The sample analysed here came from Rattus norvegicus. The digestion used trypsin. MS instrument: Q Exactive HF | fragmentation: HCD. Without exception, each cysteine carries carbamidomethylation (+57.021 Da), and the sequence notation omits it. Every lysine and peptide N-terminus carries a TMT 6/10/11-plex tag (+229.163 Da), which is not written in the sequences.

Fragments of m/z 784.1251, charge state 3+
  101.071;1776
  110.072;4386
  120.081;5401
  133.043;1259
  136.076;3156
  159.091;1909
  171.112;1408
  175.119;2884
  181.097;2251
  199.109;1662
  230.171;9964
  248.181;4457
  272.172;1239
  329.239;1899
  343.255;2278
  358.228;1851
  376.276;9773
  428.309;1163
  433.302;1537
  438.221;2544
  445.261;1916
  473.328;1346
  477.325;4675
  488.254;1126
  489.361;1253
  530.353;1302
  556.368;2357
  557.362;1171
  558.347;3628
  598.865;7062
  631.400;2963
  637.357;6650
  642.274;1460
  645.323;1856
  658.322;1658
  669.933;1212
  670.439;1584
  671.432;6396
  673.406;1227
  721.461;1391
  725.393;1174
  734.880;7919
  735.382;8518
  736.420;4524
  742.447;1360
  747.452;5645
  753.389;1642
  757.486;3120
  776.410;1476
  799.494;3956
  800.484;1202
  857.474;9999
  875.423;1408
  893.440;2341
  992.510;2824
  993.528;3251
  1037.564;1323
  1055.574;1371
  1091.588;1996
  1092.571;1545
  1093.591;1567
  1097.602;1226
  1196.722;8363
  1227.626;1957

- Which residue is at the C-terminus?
  Arginine, written R.

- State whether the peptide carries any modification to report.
  No modifications to list.

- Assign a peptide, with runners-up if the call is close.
  VVGAWDPTVPVEEIKPR
Reliability: near certain, 99%

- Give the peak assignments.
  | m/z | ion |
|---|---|
| 159.091 | imm. W |
| 175.119 | y1 |
| 230.171 | whole tag |
| 272.172 | y2 |
| 329.239 | b1 |
| 428.309 | b2 |
| 556.368 | b4 |
| 598.865 | y8^2+ |
| 742.447 | b5 |
| 747.452 | y11^2+ |
| 857.474 | b6 |
| 1037.564 | b8-H2O |
| 1055.574 | b8 |
| 1196.722 | y8 |
Likely interfering peptide: TGPCFTVVSNQMCQGQLSGIVCTK, 4+, precursor 783.40. Ions: y1 376.276, y2 477.325, y3 637.357, b4 645.323, y4 736.420, b6 893.440, b7 992.510